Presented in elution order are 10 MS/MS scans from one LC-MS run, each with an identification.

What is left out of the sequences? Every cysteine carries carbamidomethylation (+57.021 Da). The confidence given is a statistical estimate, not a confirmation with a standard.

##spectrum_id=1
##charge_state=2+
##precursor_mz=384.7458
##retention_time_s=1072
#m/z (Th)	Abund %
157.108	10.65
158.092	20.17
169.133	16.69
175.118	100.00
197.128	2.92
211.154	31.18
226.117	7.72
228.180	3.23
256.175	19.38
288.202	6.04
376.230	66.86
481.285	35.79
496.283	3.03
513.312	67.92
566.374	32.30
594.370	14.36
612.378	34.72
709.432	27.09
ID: RVPGALR
Match confidence: fairly high
Error: +0.6 ppm; Stretches of unproven order: P3-A5
Peak labels: 175.12 is y1, 513.31 is y5, 376.23 is precursor-17^2, 481.29 is b5, 612.38 is y6, 566.37 is a6, 158.09 is y1-17, 256.18 is b2, 169.13 is VP-28 internal, 594.37 is b6, 157.11 is y1-18, 226.12 is PGA internal, 288.20 is y2, 228.18 is a2, 496.28 is y5-17, 197.13 is VP internal

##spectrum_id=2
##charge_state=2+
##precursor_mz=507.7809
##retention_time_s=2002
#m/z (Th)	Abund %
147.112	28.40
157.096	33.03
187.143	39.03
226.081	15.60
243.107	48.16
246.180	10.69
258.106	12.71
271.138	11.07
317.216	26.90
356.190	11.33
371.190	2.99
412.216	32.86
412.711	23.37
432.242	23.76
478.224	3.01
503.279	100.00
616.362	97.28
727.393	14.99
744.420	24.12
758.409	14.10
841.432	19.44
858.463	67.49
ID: GVNQLADAVK
Match confidence: high
Error: -3.3 ppm; Stretches of unproven order: G1-V2
Peak labels: 503.28 is y5, 616.36 is y6, 858.46 is y8, 243.11 is NQ internal, 157.10 is b2, 147.11 is y1, 317.22 is y3, 744.42 is y7, 432.24 is y4, 841.43 is y8-17, 727.39 is y7-17, 258.11 is ADA internal, 356.19 is NQL internal, 271.14 is b3, 246.18 is y2, 371.19 is LADA internal

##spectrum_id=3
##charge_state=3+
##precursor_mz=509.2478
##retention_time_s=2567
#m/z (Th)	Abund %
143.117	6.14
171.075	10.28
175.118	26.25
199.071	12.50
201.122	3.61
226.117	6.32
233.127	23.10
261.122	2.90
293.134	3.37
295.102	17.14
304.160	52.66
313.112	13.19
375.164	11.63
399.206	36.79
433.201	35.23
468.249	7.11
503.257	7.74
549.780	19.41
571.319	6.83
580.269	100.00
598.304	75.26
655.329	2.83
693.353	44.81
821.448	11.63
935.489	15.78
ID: ESNPYNKLFEER
Match confidence: high
Error: +0.5 ppm; Stretches of unproven order: E1-S2
Peak labels: 580.27 is y4, 598.30 is y9^2, 304.16 is y2, 693.35 is y5, 399.21 is y9^3, 433.20 is y3, 175.12 is y1, 233.13 is PY-28 internal, 549.78 is y8^2, 935.49 is y7, 313.11 is b3-18, 199.07 is b2-18, 821.45 is y6, 375.16 is NPY internal, 503.26 is PYNK internal, 468.25 is y7^2, 261.12 is PY internal, 655.33 is y10^2

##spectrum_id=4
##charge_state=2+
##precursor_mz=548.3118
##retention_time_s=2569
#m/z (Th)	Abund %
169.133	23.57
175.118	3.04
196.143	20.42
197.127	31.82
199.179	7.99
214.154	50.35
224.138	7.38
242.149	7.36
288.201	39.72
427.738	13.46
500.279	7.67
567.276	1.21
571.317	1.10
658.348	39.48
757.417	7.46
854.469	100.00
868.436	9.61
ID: QIPVSAPDLR
Match confidence: high
Error: +0.6 ppm; Stretches of unproven order: Q1-I2, P7-D8
Peak labels: 854.47 is y8, 214.15 is a2, 288.20 is y2, 658.35 is y6, 197.13 is PV internal, 169.13 is PV-28 internal, 427.74 is y8^2, 500.28 is y4, 757.42 is y7, 224.14 is b2-18, 242.15 is b2, 175.12 is y1, 567.28 is PVSAPD internal, 571.32 is y5

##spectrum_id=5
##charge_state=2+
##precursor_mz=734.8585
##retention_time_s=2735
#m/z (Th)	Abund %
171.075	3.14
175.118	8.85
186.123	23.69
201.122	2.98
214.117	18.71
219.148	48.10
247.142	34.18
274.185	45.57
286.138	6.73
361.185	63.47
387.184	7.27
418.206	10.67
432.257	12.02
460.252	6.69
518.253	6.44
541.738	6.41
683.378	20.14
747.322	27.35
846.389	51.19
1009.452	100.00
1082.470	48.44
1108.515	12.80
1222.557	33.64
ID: FVNVYVNDEDVR
Match confidence: high
Error: +2.1 ppm; Stretches of unproven order: F1-V2, N7-D8, E9-D10
Peak labels: 1009.45 is y8, 361.19 is b3, 846.39 is y7, 219.15 is a2, 274.19 is y2, 247.14 is b2, 1222.56 is y10, 747.32 is y6, 186.12 is VN-28 internal, 214.12 is VN internal, 1108.52 is y9, 432.26 is a4, 175.12 is y1, 460.25 is b4, 518.25 is y4

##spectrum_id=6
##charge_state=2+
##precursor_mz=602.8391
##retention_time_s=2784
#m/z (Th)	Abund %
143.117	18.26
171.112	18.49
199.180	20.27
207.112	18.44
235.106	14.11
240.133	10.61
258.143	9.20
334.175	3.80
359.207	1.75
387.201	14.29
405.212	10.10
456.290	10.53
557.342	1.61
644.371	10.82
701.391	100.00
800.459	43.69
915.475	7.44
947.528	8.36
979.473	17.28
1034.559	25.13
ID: AVSFVGSTPIAR
Match confidence: high
Error: +2.1 ppm; Stretches of unproven order: A1-V2, P9-R12
Peak labels: 701.39 is y7, 800.46 is y8, 1034.56 is y10, 171.11 is b2, 207.11 is SF-28 internal, 143.12 is a2, 387.20 is b4-18, 235.11 is SF internal, 644.37 is y6, 240.13 is b3-18, 456.29 is y4, 405.21 is b4, 258.14 is b3, 947.53 is y9, 334.18 is VSF internal, 557.34 is y5

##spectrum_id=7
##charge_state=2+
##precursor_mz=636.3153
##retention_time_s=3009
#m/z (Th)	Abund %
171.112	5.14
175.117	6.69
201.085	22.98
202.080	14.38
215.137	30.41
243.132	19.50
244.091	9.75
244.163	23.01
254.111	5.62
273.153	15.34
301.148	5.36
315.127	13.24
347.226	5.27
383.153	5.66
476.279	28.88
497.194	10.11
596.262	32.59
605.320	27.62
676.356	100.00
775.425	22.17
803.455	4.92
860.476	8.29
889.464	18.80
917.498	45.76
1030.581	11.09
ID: (pyro)-QAAENVAESLTR
Match confidence: high
Error: +0.6 ppm; Stretches of unproven order: Q1-A3, S9-T11
Peak labels: 676.36 is y6, 596.26 is b6, 215.14 is LT internal, 476.28 is y4, 605.32 is y5, 201.09 is AE internal, 775.43 is y7, 889.46 is y8, 315.13 is AEN internal, 497.19 is b5, 244.09 is EN internal, 175.12 is y1, 383.15 is b4, 254.11 is b3, 171.11 is VA internal

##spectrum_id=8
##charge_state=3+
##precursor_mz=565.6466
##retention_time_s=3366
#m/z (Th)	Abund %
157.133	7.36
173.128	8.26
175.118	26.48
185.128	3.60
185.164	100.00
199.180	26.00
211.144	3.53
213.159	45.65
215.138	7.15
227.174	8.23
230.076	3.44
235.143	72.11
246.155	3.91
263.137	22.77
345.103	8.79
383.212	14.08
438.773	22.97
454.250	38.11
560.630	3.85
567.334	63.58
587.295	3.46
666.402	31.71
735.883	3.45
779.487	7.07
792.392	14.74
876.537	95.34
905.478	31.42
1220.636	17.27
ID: IVYVDNDPLVLAHAR
Match confidence: high
Error: +1.7 ppm; Stretches of unproven order: I1-V2, Y3-V4, D5-D7
Peak labels: 185.16 is a2, 876.54 is y8, 235.14 is VY-28 internal, 567.33 is y5, 213.16 is b2, 454.25 is y4, 666.40 is y6, 175.12 is y1, 438.77 is y8^2, 263.14 is VY internal, 1220.64 is y11, 383.21 is y3, 345.10 is DND internal, 157.13 is LA-28 internal, 779.49 is y7, 246.16 is y2, 185.13 is LA internal, 211.14 is PL internal, 230.08 is DN internal

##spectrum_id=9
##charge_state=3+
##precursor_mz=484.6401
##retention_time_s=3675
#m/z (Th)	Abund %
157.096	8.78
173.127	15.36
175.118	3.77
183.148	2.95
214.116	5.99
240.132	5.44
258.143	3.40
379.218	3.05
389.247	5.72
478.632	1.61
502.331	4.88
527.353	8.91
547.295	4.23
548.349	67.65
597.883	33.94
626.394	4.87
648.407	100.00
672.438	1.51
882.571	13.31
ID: GVTVGRPLGLLLTR
Match confidence: high
Error: +0.1 ppm; Stretches of unproven order: G1-V2, G5-R6, P7-L8, G9-L10, L12-T13
Peak labels: 648.41 is y12^2, 548.35 is y10^2, 597.88 is y11^2, 882.57 is y8, 157.10 is b2, 389.25 is y3, 240.13 is b3-18, 502.33 is y4, 175.12 is y1, 258.14 is b3, 478.63 is precursor-18^3, 672.44 is y6

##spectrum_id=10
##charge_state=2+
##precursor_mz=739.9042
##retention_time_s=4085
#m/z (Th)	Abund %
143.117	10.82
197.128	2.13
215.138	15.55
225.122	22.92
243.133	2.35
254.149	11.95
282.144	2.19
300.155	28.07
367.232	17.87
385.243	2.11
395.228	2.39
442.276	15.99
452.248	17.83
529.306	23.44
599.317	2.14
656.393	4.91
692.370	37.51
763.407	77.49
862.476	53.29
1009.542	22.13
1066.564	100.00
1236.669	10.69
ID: ELGIGFVAYSPLGR
Match confidence: high
Error: +0.6 ppm; Stretches of unproven order: E1-L2, P11-R14
Peak labels: 1066.56 is y10, 763.41 is y7, 862.48 is y8, 692.37 is y6, 300.16 is b3, 529.31 is y5, 225.12 is b2-18, 1009.54 is y9, 452.25 is b5-18, 442.28 is y4, 215.14 is a2, 1236.67 is y12, 395.23 is b4-18, 243.13 is b2, 282.14 is b3-18, 599.32 is b6-18

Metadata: For digestion, trypsin was used. Acquired on Q Exactive.